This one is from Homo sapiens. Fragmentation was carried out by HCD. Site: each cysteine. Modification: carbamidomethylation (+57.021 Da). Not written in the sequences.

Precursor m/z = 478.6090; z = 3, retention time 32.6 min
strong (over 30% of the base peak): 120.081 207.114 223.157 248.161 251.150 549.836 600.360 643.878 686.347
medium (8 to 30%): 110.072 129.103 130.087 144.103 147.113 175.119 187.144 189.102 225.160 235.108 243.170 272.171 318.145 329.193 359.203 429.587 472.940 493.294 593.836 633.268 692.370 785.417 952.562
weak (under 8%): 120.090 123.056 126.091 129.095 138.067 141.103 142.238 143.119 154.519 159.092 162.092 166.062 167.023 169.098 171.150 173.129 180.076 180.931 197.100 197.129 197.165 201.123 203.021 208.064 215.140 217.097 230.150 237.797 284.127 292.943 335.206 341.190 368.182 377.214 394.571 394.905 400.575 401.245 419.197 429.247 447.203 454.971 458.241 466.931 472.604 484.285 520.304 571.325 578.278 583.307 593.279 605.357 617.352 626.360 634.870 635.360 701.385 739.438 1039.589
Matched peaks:
* 120.081 = imm F
* 129.103 = y1-H2O
* 130.087 = y1-NH3
* 147.113 = y1
* 187.144 = int(TL-CO)
* 197.129 = int(TL-H2O)
* 207.114 = a2
* 215.140 = int(TL)
* 217.097 = b2-H2O
* 230.150 = y2-H2O
* 235.108 = b2
* 248.161 = y2
* 318.145 = b3-H2O
* 400.575 = y10 3+
* 429.247 = y7 2+
* 429.587 = y11 3+
* 472.604 = prec-H2O 3+
* 484.285 = y8-H2O 2+
* 493.294 = y8 2+
* 520.304 = b9-H2O 2+
* 549.836 = y9 2+
* 593.836 = b10 2+
* 600.360 = y10 2+
* 634.870 = y11-H2O 2+
* 643.878 = y11 2+
* 701.385 = y6
Best candidate: FSTLKRPQVETK, 0.99
Mods: none
Error: +0.9 ppm
Protein match: Raftlin-2 (RFTN2, Q52LD8)
Location: 20-31
Precursor neutral mass: 1432.805 Da
Residues whose order the peaks leave open: P7-E10